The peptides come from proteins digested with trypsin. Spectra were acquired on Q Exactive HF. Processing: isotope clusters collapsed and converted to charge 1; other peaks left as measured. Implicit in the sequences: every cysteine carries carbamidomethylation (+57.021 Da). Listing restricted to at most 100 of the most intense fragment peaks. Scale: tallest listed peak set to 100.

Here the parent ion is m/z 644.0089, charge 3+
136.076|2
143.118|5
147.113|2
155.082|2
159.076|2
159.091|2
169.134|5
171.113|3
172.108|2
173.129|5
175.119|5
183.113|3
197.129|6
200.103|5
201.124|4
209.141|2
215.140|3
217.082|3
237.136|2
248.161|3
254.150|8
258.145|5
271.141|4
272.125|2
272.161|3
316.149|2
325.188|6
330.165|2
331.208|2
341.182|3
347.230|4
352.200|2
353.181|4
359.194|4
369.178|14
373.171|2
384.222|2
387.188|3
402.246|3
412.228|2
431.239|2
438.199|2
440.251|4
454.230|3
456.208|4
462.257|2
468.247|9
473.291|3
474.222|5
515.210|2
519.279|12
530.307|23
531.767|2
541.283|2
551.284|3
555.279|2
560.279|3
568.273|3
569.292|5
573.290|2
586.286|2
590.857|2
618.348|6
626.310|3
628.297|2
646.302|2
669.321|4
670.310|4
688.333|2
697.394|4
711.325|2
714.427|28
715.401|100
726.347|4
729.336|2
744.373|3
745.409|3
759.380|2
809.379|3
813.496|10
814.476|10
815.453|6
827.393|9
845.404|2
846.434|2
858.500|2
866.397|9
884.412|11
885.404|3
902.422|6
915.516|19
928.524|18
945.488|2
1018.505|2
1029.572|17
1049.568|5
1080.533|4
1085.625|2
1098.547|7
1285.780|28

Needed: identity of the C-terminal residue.
K = lysine.

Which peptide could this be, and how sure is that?
QAAVTDTGTGITVPVGDVTK (confidence 99%)

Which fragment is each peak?
715.401: y7
915.516: y9
369.178: internal PVGD
519.279: y5
884.412: b10-H2O
814.476: y8
468.247: internal PVGDV
827.393: b9-H2O
254.150: internal PVG
1098.547: b12-H2O
197.129: internal VP
902.422: b10
618.348: y6
143.118: internal AV-CO
169.134: internal VP-CO
173.129: internal VT-CO
200.103: b2
569.292: internal PVGDVT
697.394: y7-H2O
353.181: b4-NH3
271.141: b3
670.310: b7-NH3
347.230: y3
201.124: internal VT
726.347: b8-H2O
669.321: b7-H2O
248.161: y2
272.161: internal AVT
454.230: b5-NH3
215.140: internal IT
885.404: b10-NH3
387.188: internal AVTD
217.082: internal TD
568.273: b6-H2O
171.113: internal AV
183.113: internal VT-H2O
159.076: internal TG
1085.625: y11
147.113: y1
172.108: a2
352.200: b4-H2O
316.149: internal VTD
373.171: internal GDVT
462.257: y4
272.125: internal VGD
586.286: b6
845.404: b9

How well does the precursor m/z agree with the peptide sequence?
A theoretical m/z of 644.0091 puts the error at -0.3 ppm.

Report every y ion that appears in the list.
y1, y2, y3, y4, y5, y6, y7, y8, y9 and y11.